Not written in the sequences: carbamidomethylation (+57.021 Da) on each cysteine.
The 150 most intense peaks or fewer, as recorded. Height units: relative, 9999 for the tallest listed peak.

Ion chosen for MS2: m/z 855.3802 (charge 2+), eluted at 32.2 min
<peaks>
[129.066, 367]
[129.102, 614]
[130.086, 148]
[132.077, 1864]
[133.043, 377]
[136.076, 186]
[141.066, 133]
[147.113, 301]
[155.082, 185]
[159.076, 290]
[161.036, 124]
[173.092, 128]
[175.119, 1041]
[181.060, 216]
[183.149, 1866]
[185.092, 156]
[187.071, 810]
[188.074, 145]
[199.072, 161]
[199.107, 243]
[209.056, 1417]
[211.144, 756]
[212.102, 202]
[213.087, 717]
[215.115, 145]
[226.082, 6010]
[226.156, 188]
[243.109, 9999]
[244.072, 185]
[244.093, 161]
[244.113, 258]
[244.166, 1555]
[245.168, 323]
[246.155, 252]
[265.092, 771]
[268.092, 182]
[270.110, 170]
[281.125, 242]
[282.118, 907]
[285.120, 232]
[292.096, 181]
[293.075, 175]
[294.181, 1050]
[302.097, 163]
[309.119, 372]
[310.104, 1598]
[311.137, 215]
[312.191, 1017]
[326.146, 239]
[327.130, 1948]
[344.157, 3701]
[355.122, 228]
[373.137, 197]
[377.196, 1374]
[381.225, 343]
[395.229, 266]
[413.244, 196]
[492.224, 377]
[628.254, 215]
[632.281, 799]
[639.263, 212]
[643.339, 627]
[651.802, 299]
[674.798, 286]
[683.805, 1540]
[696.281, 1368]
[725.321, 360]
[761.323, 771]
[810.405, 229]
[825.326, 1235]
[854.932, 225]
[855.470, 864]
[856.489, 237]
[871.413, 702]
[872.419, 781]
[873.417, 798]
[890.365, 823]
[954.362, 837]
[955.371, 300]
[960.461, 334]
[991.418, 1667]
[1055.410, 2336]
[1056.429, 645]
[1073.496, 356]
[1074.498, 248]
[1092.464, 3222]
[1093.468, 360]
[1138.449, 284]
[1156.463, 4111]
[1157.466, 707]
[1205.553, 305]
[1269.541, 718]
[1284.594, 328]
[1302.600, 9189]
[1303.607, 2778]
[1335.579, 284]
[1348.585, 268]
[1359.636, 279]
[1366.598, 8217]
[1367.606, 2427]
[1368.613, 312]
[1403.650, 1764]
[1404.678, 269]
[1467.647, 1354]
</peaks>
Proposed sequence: NQTPITTEEGM(ox)DMAR
Certainty: high
Mods: oxidation on M11 | Calculated mass: 1708.7396 Da | Matched intensity: 77% | Bonds covered: 13 of 14 | Observed mass: 1708.746 Da | Order not fixed by the main ion series: N1-Q2
Explained peaks:
m/z 175.119: y1
m/z 246.155: y2
m/z 377.196: y3
m/z 492.224: y4
m/z 639.263: y5
m/z 696.281: y6
m/z 825.326: y7
m/z 954.362: y8
m/z 1055.410: y9
m/z 1156.463: y10
m/z 1269.541: y11
m/z 1366.598: y12
m/z 683.805: y12^2
m/z 1467.647: y13
m/z 243.109: b2
m/z 344.157: b3
m/z 632.281: y6-64
m/z 761.323: y7-64
m/z 890.365: y8-64
m/z 991.418: y9-64
m/z 1092.464: y10-64
m/z 1138.449: y10-18
m/z 1205.553: y11-64
m/z 1302.600: y12-64
m/z 1348.585: y12-18
m/z 651.802: y12-64^2
m/z 674.798: y12-18^2
m/z 1403.650: y13-64
m/z 725.321: y13-18^2
m/z 226.082: b2-17
m/z 326.146: b3-18
m/z 327.130: b3-17
m/z 215.115: a2
m/z 159.076: int(EG-28)
m/z 183.149: int(PI-28)
m/z 187.071: int(EG)
m/z 199.107: int(TP)
m/z 211.144: int(PI)
m/z 294.181: int(TPI-18)
m/z 312.191: int(TPI)
m/z 188.074: int(EG)+i
m/z 244.113: b2+i
m/z 955.371: y8+i
m/z 1093.468: y10-64+i
m/z 1157.466: y10+i
m/z 1303.607: y12-64+i
m/z 1367.606: y12+i
m/z 1368.613: y12+2i

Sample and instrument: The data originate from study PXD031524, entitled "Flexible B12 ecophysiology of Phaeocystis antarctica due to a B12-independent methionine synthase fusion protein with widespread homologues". The sample material stems from Phaeocystis antarctica. The peptides come from proteins digested with trypsin. The instrument was Q Exactive.